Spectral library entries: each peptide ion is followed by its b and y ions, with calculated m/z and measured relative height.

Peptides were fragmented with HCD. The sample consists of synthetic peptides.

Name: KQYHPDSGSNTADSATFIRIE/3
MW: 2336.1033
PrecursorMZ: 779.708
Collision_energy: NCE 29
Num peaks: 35
148.060 19 y1+
257.161 4 b2+
261.145 14 y2+
339.203 2 y5++
385.185 4 b6++
417.246 27 y3+
420.224 6 b3+
428.701 4 b7++
500.728 9 b9++
530.330 30 y4+
557.283 69 b4+
557.749 28 b10++
608.273 38 b11++
643.792 26 b12++
654.336 2 b5+
677.398 54 y5+
701.305 32 b13++
744.821 11 b14++
769.363 11 b6+
778.446 100 y6+
830.864 5 b16++
849.483 46 y7+
856.395 5 b7+
890.921 10 y17++
913.416 7 b8+
936.515 63 y8+
959.451 4 y18++
1000.448 10 b9+
1038.990 33 b19++
1051.542 86 y9+
1095.532 7 b20++
1114.491 14 b10+
1122.579 31 y10+
1215.539 4 b11+
1223.627 7 y11+

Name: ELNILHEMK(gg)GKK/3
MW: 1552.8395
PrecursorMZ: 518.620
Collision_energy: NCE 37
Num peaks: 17
147.113 47 y1+
243.134 11 b2+
275.208 9 y2+
332.229 20 y3+
357.177 4 b3+
486.258 100 y7++
542.800 53 y8++
574.367 24 y4+
599.342 18 y9++
656.364 31 y10++
705.408 36 y5+
712.906 4 y11++
720.404 7 b6+
834.450 77 y6+
971.509 60 y7+
980.487 4 b8+
1084.593 24 y8+

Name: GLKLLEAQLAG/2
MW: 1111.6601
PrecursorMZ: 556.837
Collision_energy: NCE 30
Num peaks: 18
147.076 56 y2+
171.113 7 b2+
260.160 18 y3+
299.208 6 b3+
327.713 3 b6++
363.231 21 b7++
388.219 4 y4+
412.292 17 b4+
427.261 39 b8++
459.256 2 y5+
483.803 11 b9++
525.376 28 b5+
588.299 1 y6+
654.419 29 b6+
725.456 26 b7+
853.514 100 b8+
942.562 2 y9+
966.598 21 b9+

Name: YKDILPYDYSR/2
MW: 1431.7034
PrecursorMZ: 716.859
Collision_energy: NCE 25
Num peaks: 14
175.119 1 y1+
292.166 24 b2+
407.193 17 b3+
425.214 9 y3+
520.277 18 b4+
540.241 1 y4+
633.361 35 b5+
635.327 13 y10++
703.305 2 y5+
800.357 100 y6+
913.441 33 y7+
1008.504 2 b8+
1026.526 11 y8+
1141.552 37 y9+